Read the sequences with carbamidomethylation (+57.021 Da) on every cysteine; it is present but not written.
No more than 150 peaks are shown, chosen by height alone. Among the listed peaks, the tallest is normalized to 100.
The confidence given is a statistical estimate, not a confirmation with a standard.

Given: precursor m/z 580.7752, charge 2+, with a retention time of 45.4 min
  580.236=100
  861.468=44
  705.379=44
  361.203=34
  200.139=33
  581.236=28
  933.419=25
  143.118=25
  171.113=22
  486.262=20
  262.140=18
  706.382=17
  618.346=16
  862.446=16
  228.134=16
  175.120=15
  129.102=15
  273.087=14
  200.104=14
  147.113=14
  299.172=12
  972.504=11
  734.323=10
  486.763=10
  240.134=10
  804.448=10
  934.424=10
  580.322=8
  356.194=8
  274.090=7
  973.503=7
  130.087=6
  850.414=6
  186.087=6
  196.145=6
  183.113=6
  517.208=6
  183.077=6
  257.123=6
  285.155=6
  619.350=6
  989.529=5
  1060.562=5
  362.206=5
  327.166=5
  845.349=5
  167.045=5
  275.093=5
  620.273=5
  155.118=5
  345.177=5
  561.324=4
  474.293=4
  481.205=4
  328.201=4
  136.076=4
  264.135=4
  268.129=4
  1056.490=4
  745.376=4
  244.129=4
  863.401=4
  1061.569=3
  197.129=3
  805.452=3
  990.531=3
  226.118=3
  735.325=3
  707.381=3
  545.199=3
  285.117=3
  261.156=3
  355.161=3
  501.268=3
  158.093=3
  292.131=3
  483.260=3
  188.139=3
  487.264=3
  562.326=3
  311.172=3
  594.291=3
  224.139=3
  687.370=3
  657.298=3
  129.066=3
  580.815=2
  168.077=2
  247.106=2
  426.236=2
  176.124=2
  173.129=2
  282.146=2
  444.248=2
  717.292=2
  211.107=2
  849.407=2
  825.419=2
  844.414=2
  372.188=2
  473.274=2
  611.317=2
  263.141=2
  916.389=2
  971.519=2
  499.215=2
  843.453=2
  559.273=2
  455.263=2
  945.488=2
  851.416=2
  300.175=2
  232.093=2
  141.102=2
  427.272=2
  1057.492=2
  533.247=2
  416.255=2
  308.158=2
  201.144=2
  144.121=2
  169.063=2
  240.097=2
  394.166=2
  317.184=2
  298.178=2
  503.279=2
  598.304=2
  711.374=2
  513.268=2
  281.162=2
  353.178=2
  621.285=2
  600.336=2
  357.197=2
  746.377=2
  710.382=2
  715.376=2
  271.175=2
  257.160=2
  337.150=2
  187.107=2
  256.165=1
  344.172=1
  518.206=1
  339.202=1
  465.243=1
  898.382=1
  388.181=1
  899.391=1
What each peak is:
- y1-NH3, 158.093
- y1, 175.120
- y1+i, 176.124
- a2, 200.139
- a2+i, 201.144
- b2-NH3, 211.107
- b2, 228.134
- a3, 271.175
- b3-H2O, 281.162
- b3-NH3, 282.146
- b3, 299.172
- b3+i, 300.175
- y2-NH3, 344.172
- y2, 361.203
- y2+i, 362.206
- y4, 533.247
- y6-NH3, 717.292
- y6, 734.323
- y6+i, 735.325
- y7-NH3, 845.349
- y8-NH3, 916.389
- y8, 933.419
- y8+i, 934.424
Top candidate: NLAQNSGDWR, confident
Monoisotopic mass: 1159.5370 Da
Mass error: -1.0 ppm
Bonds covered: 6 of 9
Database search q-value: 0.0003
Residues the ladder does not order: N1-L2, N5-S6, G7-D8
Apparently also in the isolation window: VAQGVSGSIVDK, charge 2, m/z 580.32; its peaks: y1 147.113, b2 171.113, y2 262.140, b4 356.194, b5 455.263, y4 474.293, y5 561.324, y6 618.346, y7 705.379, y8 804.448, y9 861.468, y10 989.529, y11 1060.562

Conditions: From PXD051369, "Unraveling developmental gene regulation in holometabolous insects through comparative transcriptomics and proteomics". The origin of the sample is Bombyx mori. Sample conditions: material: whole animal; time: egg, freshly laid (white); stage: egg. The proteins had been digested by trypsin. MS2 spectra: HCD, acquired on Orbitrap Exploris 480.